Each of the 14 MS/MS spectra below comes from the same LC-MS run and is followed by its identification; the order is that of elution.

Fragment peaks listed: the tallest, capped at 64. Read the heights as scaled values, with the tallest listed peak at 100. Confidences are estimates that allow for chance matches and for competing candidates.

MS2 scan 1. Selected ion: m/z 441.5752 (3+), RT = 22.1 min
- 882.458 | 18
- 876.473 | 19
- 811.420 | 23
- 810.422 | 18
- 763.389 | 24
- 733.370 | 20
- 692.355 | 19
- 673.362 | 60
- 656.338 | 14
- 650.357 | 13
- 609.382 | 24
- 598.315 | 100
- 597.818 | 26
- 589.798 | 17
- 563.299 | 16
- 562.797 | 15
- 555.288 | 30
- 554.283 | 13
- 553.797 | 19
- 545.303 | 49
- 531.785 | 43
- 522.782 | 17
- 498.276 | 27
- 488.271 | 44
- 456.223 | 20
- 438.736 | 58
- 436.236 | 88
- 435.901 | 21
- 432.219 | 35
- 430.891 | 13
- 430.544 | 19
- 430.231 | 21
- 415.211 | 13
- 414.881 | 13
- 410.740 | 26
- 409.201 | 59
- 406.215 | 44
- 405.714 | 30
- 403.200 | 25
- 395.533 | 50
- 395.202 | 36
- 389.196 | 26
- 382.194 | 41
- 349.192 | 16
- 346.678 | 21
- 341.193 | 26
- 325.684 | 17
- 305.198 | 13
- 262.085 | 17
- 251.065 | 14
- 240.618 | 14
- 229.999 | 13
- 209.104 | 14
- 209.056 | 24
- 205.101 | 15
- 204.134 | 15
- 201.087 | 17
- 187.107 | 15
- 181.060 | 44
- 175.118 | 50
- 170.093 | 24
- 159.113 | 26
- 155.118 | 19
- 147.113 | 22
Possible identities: {"KAEIAHQLQER": "high, 99%"}
Modified residues: none
Elemental formula: C56H95N19O18
Bond coverage: 6 of 10
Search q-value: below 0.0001
Protein match: Mitochondrial inner membrane protein OXA1L (Oxa1l, G3HRC8)
Organism: Cricetulus griseus
Matched peaks: 175.12 y1, 432.22 y3, 545.30 y4, 673.36 y5, 810.42 y6, 405.71 y6^2, 597.82 y10^2, 650.36 b6, 325.68 b6^2, 656.34 y5-17, 435.90 p-17^3

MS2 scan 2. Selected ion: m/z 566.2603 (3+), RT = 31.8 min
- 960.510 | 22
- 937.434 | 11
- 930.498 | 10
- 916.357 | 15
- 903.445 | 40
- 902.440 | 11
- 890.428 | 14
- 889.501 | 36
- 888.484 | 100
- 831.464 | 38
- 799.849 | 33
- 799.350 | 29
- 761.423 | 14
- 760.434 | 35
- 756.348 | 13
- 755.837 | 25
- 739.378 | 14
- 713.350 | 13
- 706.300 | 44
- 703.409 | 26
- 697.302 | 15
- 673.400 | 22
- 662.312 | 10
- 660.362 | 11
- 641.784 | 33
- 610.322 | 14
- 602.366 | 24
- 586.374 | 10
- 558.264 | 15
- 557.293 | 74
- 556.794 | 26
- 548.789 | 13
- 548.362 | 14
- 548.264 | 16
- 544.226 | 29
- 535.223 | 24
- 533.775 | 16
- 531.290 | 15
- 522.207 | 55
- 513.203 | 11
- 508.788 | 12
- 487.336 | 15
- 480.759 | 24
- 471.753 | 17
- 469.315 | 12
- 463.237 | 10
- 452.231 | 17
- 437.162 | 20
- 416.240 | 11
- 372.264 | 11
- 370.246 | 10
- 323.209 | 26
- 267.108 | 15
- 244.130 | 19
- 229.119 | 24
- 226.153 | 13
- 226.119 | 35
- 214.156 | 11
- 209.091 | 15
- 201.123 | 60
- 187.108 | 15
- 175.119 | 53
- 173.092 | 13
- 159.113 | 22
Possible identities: {"VSVESEESHSHWQR": "high, 99%"}
Modified residues: none
Elemental formula: C71H105N23O26
Bond coverage: 7 of 13
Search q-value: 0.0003
Protein match: Sulfite oxidase, mitochondrial (Suox, G3HRK3)
Organism: Cricetulus griseus
Matched peaks: 175.12 y1, 713.35 y5, 937.43 y7, 641.78 y10^2, 706.30 y11^2, 755.84 y12^2, 799.35 y13^2, 187.11 b2, 697.30 y11-18^2, 159.11 a2, 799.85 y13^2 13C

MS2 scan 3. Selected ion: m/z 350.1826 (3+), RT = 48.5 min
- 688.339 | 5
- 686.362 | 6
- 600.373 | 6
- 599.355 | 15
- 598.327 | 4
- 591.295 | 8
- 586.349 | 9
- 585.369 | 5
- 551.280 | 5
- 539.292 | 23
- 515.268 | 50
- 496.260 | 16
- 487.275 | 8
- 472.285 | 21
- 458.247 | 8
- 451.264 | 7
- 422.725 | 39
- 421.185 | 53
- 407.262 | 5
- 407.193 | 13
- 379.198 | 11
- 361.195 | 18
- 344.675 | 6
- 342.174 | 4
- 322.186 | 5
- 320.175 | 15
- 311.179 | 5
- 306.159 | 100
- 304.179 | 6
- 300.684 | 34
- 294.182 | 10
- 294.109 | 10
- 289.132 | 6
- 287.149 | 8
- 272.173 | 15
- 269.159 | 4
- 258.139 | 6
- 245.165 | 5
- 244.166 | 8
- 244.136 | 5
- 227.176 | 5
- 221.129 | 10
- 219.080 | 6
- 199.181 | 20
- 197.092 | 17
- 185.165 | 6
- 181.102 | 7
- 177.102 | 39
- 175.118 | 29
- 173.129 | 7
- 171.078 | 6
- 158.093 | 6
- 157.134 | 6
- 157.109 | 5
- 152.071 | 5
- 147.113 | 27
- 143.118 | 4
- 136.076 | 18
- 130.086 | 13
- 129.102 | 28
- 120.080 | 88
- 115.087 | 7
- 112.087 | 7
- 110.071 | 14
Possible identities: {"GFRPGLDMR": "high, 99%"}
Modified residues: none
Elemental formula: C45H73N15O12S
Bond coverage: 8 of 8
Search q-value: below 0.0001
Matched peaks: 175.12 y1, 306.16 y2, 421.19 y3, 591.30 y5, 688.34 y6, 344.68 y6^2, 422.73 y7^2, 496.26 y8^2, 361.20 b3, 181.10 b3^2, 458.25 b4, 515.27 b5, 258.14 b5^2, 157.11 y1-18, 158.09 y1-17, 289.13 y2-17, 177.10 a2, 487.28 a5, 311.18 int RPG, 112.09 imm. R-17, 120.08 imm. F

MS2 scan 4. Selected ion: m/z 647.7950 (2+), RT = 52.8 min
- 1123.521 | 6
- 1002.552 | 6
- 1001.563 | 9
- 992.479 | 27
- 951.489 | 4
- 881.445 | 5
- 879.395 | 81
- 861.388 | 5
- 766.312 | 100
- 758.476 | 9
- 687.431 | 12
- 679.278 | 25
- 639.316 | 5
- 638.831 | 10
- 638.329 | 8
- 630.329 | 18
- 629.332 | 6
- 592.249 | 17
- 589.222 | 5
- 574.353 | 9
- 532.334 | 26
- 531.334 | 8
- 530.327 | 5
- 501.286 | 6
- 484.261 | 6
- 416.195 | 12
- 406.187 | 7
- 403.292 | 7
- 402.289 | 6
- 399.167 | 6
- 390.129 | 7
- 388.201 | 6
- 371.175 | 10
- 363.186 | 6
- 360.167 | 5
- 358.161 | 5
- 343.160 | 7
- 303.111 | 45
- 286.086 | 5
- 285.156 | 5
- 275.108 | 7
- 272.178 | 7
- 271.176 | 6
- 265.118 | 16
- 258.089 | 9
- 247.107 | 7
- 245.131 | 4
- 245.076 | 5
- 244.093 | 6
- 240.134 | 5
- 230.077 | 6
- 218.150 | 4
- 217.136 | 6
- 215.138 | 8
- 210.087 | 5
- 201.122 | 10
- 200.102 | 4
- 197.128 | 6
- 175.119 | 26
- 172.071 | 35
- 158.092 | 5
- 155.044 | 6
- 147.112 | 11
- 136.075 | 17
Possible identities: {"GNMLLSSGEAC(cam)R": "high, 99%"}
Modified residues: carbamidomethylation on C11
Elemental formula: C50H87N17O19S2
Bond coverage: 8 of 11
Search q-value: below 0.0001
Matched peaks: 175.12 y1, 406.19 y3, 592.25 y5, 679.28 y6, 766.31 y7, 879.40 y8, 992.48 y9, 1123.52 y10, 172.07 b2, 303.11 b3, 416.20 b4, 158.09 y1-17, 861.39 y8-18, 155.04 b2-17, 286.09 b3-17, 399.17 b4-17, 388.20 a4, 201.12 int LS, 217.14 int ML-28, 245.13 int ML

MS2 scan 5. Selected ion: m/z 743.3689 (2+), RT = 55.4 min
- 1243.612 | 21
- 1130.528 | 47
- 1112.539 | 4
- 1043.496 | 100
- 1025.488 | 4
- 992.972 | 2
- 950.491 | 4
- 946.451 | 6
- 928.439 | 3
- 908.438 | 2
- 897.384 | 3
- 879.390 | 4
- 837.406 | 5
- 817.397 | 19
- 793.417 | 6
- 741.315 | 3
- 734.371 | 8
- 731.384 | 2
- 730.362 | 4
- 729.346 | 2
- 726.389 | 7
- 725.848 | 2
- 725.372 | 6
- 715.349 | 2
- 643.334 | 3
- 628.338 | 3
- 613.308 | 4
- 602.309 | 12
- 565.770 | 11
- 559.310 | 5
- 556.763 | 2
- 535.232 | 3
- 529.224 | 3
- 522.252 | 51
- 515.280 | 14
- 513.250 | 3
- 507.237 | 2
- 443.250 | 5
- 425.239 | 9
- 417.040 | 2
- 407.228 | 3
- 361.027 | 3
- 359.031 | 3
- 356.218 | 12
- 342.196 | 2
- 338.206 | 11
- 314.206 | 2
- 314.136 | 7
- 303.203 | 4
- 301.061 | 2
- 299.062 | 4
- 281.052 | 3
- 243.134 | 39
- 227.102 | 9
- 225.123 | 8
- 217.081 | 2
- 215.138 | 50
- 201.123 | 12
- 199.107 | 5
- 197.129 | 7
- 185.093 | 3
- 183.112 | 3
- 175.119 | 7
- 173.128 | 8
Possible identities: {"EILSPESQSPDGVK": "high, 99%"}
Modified residues: none
Elemental formula: C63H104N16O25
Bond coverage: 9 of 13
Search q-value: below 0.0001
Matched peaks: 303.20 y3, 515.28 y5, 602.31 y6, 730.36 y7, 817.40 y8, 946.45 y9, 1043.50 y10, 522.25 y10^2, 1130.53 y11, 565.77 y11^2, 1243.61 y12, 243.13 b2, 356.22 b3, 443.25 b4, 928.44 y9-18, 1025.49 y10-18, 513.25 y10-18^2, 1112.54 y11-18, 556.76 y11-18^2, 613.31 y12-18^2, 225.12 b2-18, 338.21 b3-18, 425.24 b4-18, 215.14 a2, 734.37 p-18^2, 173.13 int LS-28, 183.11 int LS-18, 185.09 int SP, 199.11 int PE-28, 201.12 int LS, 217.08 int ES, 227.10 int PE, 314.14 int SPE, 314.21 int ILS, 529.22 int PESQS

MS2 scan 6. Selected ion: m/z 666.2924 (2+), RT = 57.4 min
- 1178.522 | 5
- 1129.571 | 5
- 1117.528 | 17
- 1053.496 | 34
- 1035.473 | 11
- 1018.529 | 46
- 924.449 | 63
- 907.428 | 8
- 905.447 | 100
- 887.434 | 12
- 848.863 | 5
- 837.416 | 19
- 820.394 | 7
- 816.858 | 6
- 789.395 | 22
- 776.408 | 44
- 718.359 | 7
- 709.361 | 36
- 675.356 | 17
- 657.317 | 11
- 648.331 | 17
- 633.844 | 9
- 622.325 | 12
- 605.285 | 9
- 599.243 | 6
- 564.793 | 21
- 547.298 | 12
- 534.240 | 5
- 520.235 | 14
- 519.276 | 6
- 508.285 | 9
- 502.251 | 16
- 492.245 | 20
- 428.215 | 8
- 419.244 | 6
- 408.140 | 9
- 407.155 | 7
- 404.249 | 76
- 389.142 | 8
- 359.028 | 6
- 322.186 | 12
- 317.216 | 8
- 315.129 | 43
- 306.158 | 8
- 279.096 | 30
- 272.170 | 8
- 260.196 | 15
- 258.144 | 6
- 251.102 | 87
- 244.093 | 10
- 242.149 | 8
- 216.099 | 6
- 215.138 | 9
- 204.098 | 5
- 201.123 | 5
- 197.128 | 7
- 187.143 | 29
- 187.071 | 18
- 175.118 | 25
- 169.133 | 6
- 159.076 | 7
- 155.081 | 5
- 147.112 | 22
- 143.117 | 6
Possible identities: {"DYESQSNSVFR": "high, 99%"}
Modified residues: none
Elemental formula: C56H82N16O22
Bond coverage: 8 of 10
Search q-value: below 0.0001
Matched peaks: 175.12 y1, 322.19 y2, 508.29 y4, 622.33 y5, 709.36 y6, 837.42 y7, 924.45 y8, 1053.50 y9, 279.10 b2, 408.14 b3, 820.39 y7-17, 907.43 y8-17, 1035.47 y9-18, 251.10 a2
Probable co-eluting peptide: ADQIETQQLMR/2 at m/z 666.83, with 187.07 b2, 306.16 y2, 315.13 b3, 419.24 y3, 428.22 b4, 547.30 y4, 675.36 y5, 776.41 y6, 905.45 y7, 1018.53 y8

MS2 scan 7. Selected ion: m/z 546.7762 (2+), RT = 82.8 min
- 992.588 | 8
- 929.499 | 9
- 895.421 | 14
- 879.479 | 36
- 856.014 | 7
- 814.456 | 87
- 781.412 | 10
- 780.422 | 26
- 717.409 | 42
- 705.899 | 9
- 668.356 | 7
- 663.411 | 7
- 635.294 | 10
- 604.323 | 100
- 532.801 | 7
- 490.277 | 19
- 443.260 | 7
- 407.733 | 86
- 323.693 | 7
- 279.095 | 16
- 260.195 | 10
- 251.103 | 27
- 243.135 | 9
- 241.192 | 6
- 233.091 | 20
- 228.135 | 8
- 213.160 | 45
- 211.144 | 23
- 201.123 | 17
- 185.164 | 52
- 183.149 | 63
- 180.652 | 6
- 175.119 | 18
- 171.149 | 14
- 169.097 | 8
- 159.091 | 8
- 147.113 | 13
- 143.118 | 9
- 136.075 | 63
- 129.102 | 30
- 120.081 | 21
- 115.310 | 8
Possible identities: {"YDPINAMLR": "high, 99%"}
Modified residues: none
Elemental formula: C48H77N13O14S
Bond coverage: 6 of 8
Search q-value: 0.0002
Protein match: Growth hormone-inducible transmembrane protein (Ghitm, G3HLR4)
Organism: Cricetulus griseus
Matched peaks: 175.12 y1, 490.28 y4, 604.32 y5, 717.41 y6, 814.46 y7, 407.73 y7^2, 929.50 y8, 279.10 b2, 251.10 a2, 183.15 int PI-28, 211.14 int PI, 228.14 int IN, 136.08 imm. Y

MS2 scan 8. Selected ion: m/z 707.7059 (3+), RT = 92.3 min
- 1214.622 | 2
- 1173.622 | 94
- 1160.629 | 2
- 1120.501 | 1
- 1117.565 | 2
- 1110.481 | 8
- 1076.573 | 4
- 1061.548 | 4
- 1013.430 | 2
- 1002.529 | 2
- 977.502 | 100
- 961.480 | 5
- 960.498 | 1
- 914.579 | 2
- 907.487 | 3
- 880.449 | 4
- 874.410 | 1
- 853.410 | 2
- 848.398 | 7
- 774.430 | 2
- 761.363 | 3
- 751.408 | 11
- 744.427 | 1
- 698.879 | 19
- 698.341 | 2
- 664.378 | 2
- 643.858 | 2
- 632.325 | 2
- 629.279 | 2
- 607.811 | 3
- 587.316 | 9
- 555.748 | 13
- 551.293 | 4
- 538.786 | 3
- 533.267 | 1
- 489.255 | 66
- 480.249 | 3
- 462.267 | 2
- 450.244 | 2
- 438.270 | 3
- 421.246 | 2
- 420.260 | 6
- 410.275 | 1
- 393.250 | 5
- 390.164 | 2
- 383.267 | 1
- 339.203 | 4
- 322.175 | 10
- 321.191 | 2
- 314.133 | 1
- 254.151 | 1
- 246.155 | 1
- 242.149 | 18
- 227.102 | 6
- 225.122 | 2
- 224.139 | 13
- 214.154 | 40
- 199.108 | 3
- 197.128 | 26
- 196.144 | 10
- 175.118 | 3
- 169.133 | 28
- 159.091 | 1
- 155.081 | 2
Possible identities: {"YKLLPEYPGVLSEVQEEK": "fairly high, 90%"}
Modified residues: none
Elemental formula: C98H153N21O31
Bond coverage: 8 of 17
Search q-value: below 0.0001
Protein match: Dihydrofolate reductase (DHFR, Q2MH30)
Organism: Cricetulus griseus
Matched peaks: 632.33 y5, 761.36 y6, 848.40 y7, 961.48 y8, 1117.57 y10, 1214.62 y11, 607.81 y11^2, 744.43 b6, 907.49 b7, 1061.55 b9, 1160.63 b10
Probable co-eluting peptide: QLPVPESITGFAR/2 at m/z 707.88, with 175.12 y1, 242.15 b2, 246.16 y2, 339.20 b3, 438.27 b4, 450.24 y4, 551.29 y5, 664.38 y6, 751.41 y7, 880.45 y8, 977.50 y9, 1076.57 y10, 1173.62 y11

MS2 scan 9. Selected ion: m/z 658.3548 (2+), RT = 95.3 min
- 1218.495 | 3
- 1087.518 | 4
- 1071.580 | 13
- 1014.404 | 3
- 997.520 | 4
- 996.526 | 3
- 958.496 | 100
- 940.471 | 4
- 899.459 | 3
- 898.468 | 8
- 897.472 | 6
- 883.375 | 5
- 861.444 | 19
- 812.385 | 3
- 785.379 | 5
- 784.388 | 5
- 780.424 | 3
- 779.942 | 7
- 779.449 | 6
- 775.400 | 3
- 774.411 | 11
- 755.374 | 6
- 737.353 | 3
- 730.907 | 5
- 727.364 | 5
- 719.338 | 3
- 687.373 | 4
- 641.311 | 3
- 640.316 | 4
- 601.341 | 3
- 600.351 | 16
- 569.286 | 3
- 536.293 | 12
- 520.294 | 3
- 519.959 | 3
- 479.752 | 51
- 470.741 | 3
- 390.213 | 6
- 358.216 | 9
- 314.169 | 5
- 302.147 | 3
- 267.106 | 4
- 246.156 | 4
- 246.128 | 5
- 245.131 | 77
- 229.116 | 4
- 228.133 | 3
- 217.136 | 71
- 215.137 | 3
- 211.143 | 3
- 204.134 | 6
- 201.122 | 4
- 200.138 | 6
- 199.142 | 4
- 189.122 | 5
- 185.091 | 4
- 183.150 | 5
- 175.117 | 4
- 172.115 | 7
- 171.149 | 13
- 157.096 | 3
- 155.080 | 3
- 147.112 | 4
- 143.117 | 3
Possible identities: {"MLLPSSSPLWGK": "high, 99%"}
Modified residues: none
Elemental formula: C61H98N14O16S
Bond coverage: 8 of 11
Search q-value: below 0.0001
Matched peaks: 147.11 y1, 204.13 y2, 390.21 y3, 600.35 y5, 774.41 y7, 861.44 y8, 958.50 y9, 479.75 y9^2, 1071.58 y10, 536.29 y10^2, 245.13 b2, 358.22 b3, 217.14 a2, 157.10 int PS-28, 183.15 int LP-28, 185.09 int PS, 211.14 int LP

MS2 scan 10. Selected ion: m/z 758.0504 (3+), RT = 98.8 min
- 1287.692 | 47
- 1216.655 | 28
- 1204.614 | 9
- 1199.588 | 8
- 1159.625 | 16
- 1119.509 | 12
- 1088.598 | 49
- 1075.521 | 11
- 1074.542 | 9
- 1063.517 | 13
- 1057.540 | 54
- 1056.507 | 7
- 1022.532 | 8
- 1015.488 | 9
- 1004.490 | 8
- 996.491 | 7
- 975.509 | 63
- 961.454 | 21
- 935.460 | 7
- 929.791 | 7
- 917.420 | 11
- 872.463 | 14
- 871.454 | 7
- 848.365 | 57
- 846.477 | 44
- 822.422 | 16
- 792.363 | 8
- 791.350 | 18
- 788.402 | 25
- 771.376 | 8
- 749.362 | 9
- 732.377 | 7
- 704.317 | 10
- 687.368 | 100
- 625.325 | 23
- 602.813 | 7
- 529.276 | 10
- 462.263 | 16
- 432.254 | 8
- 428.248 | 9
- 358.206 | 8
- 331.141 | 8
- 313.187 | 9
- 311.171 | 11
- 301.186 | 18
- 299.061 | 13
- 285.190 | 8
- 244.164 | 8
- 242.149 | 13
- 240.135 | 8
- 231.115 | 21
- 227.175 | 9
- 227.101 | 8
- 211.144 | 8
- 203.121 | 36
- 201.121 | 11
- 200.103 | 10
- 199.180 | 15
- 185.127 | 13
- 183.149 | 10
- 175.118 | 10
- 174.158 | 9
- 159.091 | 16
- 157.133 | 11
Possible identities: {"GVTAVDGTANGALALLGSGEDQGAK": "fairly high, 90%"}
Modified residues: none
Elemental formula: C94H158N28O37
Bond coverage: 6 of 24
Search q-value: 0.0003
Matched peaks: 704.32 y7, 791.35 y8, 848.37 y9, 961.45 y10, 1074.54 y11, 428.25 b5, 201.12 y2-17, 240.14 b3-18, 311.17 b4-18
Probable co-eluting peptide: LAGAFPEVWAGSVGR/2 at m/z 758.90, with 175.12 y1, 185.13 b2, 242.15 b3, 313.19 b4, 732.38 y7, 1057.54 y10

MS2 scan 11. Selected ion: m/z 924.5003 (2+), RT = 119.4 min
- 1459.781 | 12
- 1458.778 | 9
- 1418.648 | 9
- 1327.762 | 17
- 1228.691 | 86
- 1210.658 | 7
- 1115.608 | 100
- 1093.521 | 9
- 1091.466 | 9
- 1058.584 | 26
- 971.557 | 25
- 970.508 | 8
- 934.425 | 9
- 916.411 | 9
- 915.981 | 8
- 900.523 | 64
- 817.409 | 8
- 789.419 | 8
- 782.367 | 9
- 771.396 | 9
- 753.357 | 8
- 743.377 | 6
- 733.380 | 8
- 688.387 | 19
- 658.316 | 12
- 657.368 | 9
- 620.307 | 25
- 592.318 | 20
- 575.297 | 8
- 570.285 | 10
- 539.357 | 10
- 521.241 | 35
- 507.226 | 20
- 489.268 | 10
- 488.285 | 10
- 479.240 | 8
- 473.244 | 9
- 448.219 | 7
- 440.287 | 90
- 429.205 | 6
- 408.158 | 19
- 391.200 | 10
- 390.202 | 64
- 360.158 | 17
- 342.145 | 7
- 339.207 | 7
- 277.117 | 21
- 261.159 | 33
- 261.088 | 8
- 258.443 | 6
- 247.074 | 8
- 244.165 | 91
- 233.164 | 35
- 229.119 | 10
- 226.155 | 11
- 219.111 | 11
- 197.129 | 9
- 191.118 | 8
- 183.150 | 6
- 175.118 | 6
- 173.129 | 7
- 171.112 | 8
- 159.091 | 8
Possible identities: {"LFEMVLGSAPYTVPVPK": "high, 99%"}
Modified residues: none
Elemental formula: C88H138N18O23S
Bond coverage: 11 of 16
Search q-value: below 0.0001
Matched peaks: 244.17 y2, 440.29 y4, 539.36 y5, 900.52 y8, 971.56 y9, 1058.58 y10, 1115.61 y11, 1228.69 y12, 1327.76 y13, 261.16 b2, 390.20 b3, 521.24 b4, 620.31 b5, 226.16 y2-18, 233.16 a2, 592.32 a5, 915.98 p-17^2, 171.11 int LG, 197.13 int VP, 261.09 int EM, 277.12 int FE, 342.15 int EMV-18, 360.16 int EMV, 408.16 int FEM, 473.24 int EMVL, 507.23 int FEMV

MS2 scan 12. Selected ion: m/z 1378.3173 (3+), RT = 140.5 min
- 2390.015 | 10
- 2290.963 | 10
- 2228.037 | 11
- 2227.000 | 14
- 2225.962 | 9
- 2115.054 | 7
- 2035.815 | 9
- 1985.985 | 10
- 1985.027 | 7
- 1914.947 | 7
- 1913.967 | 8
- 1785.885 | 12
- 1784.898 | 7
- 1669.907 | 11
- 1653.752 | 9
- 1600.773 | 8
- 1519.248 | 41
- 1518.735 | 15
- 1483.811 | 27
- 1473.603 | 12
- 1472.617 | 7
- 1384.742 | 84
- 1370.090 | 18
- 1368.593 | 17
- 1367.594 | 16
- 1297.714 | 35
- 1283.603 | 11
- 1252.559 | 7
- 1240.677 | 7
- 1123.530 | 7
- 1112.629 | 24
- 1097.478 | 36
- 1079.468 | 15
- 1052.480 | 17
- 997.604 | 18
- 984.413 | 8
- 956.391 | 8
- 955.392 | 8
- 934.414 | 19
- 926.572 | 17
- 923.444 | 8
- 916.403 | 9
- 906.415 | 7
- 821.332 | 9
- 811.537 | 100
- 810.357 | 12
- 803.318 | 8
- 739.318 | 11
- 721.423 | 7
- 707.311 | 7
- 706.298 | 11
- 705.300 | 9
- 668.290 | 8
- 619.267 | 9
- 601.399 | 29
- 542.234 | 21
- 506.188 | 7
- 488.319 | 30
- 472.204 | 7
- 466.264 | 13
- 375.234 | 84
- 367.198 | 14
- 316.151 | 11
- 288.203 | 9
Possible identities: {"SDLFQDDLYPDTAGPEAALEAEDWVSGQDADPILISLR": "high, 99%"}
Modified residues: none
Elemental formula: C182H274N44O66
Bond coverage: 21 of 37
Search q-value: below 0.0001
Protein match: Coronin (Coro1b, G3I3Z5)
Organism: Cricetulus griseus
Matched peaks: 288.20 y2, 375.23 y3, 488.32 y4, 601.40 y5, 811.54 y7, 926.57 y8, 997.60 y9, 1112.63 y10, 1240.68 y11, 1297.71 y12, 1384.74 y13, 1483.81 y14, 1669.91 y15, 1784.90 y16, 1913.97 y17, 1985.03 y18, 1518.74 y29^2, 316.15 b3, 706.30 b6, 821.33 b7, 934.41 b8, 1097.48 b9, 803.32 b7-18, 916.40 b8-18, 1079.47 b9-18, 906.42 a8, 472.20 int QDDL, 506.19 int FQDD, 1519.25 y29^2 13C

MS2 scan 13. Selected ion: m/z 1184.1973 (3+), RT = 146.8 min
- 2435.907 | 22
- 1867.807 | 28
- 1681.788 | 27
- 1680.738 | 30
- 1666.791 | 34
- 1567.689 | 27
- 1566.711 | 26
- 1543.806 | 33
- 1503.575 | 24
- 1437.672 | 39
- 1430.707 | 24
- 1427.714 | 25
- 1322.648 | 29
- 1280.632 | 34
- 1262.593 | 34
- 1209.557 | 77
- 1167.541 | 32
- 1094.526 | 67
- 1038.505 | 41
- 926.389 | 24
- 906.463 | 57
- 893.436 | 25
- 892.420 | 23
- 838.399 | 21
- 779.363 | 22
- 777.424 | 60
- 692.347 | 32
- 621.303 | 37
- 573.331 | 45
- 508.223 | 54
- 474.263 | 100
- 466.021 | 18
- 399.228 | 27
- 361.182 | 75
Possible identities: {"QPPMALAEAEQLM(ox)EEWNEDLDGMEGFVLEGR": "fairly high, 90%"}
Modified residues: oxidation on M13
Elemental formula: C152H232N38O54S3
Bond coverage: 13 of 30
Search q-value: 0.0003
Matched peaks: 361.18 y3, 474.26 y4, 573.33 y5, 777.42 y7, 906.46 y8, 1094.53 y10, 1209.56 y11, 1322.65 y12, 1437.67 y13, 1566.71 y14, 1680.74 y15, 838.40 b8, 1038.51 b10, 508.22 b5-17, 621.30 b6-17, 692.35 b7-17, 892.42 b9-17, 1262.59 b12-17

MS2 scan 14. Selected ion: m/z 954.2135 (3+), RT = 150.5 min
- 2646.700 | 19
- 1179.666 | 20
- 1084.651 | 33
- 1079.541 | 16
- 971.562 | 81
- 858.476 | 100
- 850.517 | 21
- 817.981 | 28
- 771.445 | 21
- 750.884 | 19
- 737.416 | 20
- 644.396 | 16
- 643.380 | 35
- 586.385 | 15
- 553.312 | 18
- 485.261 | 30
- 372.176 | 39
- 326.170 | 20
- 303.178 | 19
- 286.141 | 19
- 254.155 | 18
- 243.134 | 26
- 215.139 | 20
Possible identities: {"LEELPVELGGLALLTDLLLSQNLLQR": "fairly high, 90%"}
Modified residues: none
Elemental formula: C129H222N32O40
Bond coverage: 9 of 25
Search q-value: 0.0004
Matched peaks: 303.18 y2, 643.38 y5, 771.45 y6, 858.48 y7, 971.56 y8, 1084.65 y9, 243.13 b2, 372.18 b3, 485.26 b4, 215.14 a2, 326.17 int PVE

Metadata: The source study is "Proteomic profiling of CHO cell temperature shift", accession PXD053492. Sampled organism(s): Cricetulus griseus. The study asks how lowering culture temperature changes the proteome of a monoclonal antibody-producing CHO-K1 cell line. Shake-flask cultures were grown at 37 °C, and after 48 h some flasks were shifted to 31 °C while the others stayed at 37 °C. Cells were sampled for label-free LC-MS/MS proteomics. Sample conditions: strain: CHO-K1 (monoclonal antibody producing); material: cells; medium: SFM-II; treatment: temperature shift to 31 °C. Cleavage enzyme: trypsin. The measurements used Orbitrap Eclipse as the mass spectrometer and HCD for fragmentation.